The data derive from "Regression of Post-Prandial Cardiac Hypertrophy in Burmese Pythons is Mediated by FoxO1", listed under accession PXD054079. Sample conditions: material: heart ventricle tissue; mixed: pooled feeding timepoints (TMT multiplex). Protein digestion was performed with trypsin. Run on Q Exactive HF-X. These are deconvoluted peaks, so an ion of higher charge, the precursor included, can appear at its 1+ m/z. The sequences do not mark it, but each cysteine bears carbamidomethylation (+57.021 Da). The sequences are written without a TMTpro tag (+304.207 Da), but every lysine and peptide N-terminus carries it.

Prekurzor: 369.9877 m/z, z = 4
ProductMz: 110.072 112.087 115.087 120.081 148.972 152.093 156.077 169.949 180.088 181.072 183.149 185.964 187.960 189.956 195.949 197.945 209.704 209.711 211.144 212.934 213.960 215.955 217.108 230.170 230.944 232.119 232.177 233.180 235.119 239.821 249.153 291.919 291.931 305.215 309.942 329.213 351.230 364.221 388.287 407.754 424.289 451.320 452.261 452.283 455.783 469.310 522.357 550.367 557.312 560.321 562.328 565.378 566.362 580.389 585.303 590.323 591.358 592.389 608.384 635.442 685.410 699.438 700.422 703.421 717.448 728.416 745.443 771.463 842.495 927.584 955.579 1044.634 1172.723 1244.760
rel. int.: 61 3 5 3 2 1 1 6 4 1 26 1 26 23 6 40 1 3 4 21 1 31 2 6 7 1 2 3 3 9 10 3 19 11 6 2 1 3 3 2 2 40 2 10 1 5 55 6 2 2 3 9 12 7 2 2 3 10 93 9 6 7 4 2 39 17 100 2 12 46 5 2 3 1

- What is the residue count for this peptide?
  It contains 7 residues.

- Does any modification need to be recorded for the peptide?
  No.

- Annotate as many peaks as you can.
  imm. H at 110.072, imm. R-NH3 at 112.087, imm. F at 120.081, int(PL-CO) at 183.149, int(PL) at 211.144, int(HP) at 235.119, b3+++ at 249.153, tag ion at 305.215, b3-H2O++ at 364.221, a1+ at 424.289, y1+ at 451.320, b1+ at 452.283, y2+ at 522.357, a2+ at 580.389, b2-NH3+ at 591.358, b2+ at 608.384, y3+ at 635.442, a3+ at 717.448, b3-NH3+ at 728.416, b3+ at 745.443, b4+ at 842.495, a5+ at 927.584, b5+ at 955.579

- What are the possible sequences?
  FRHPLAK (firm, 99%)

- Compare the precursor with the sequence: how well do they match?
  theoretical_mz=369.9878; error=-0.3 ppm.

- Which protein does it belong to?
  Alpha-enolase (LOC103048343, A0A9F2WH56), residues 428 to 434.

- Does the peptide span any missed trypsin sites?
  The peptide has 1, after R2.